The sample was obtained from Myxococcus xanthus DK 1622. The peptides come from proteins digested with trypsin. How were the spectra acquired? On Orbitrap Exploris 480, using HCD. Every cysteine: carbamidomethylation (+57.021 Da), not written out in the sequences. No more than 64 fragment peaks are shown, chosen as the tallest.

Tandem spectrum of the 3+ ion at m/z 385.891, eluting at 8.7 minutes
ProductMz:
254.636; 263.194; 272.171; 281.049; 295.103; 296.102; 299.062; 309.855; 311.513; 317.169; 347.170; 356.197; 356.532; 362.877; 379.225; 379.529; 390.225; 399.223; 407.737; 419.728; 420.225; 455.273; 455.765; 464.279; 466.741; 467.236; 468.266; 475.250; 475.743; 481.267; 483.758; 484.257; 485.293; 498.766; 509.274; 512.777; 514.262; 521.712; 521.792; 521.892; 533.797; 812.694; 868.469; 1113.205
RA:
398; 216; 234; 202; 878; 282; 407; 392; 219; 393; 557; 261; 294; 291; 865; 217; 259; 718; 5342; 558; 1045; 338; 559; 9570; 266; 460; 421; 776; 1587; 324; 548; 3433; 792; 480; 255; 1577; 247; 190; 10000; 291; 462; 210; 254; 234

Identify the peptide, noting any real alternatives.
#1 IDLGGSKPGRR (very strong)

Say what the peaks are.
y4 485.293
y7++ +GSK 379.225
y8++ +G 407.737
y9++ +L 464.279
y9+++ 309.855
y10++ +D 521.792
b4 399.223
y4-NH3 468.266
y9-H2O++ 455.273
y9-NH3++ 455.765